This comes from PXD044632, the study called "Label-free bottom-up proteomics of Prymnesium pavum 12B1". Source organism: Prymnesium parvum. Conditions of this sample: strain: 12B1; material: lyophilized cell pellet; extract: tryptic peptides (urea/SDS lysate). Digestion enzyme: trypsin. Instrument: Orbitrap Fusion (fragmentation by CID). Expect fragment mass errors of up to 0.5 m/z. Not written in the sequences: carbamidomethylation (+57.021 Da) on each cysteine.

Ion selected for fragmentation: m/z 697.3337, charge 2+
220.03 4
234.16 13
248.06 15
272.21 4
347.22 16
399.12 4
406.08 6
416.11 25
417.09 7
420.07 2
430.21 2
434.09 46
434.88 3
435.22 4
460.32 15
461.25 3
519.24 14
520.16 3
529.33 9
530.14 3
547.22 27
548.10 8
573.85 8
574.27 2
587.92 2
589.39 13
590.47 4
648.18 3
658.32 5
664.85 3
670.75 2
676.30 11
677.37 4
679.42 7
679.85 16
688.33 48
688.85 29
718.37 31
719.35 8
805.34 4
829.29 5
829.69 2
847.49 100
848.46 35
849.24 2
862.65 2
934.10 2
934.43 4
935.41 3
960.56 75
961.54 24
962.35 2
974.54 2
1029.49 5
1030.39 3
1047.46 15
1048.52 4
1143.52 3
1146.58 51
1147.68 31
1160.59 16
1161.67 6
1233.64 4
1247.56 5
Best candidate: CSWIEEELLSK, 0.99
Modified residues: only the fixed ones
Precursor mass error: -4.8 ppm
Intensity explained: 86%
Bonds covered: 10 of 10
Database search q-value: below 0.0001
Species: Prymnesium parvum
Observed mass: 1392.653 Da
Peak labels: 220.03 a2, 234.16 y2, 248.06 b2, 347.22 y3, 406.08 a3, 416.11 b3-H2O, 434.09 b3, 460.32 y4, 461.25 y4 13C, 519.24 a4, 529.33 b4-H2O, 530.14 b4-H2O 13C, 547.22 b4, 548.10 b4 13C, 573.85 y9^2, 589.39 y5, 590.47 y5 13C, 658.32 b5-H2O, 676.30 b5, 677.37 b5 13C, 688.33 p-H2O^2, 718.37 y6, 719.35 y6 13C, 805.34 b6, 847.49 y7, 848.46 y7 13C, 934.43 b7, 935.41 b7 13C, 960.56 y8, 961.54 y8 13C, 1029.49 b8-H2O, 1030.39 b8-H2O 13C, 1047.46 b8, 1048.52 b8 13C, 1146.58 y9, 1147.68 y9 13C, 1160.59 b9, 1161.67 b9 13C, 1233.64 y10, 1247.56 b10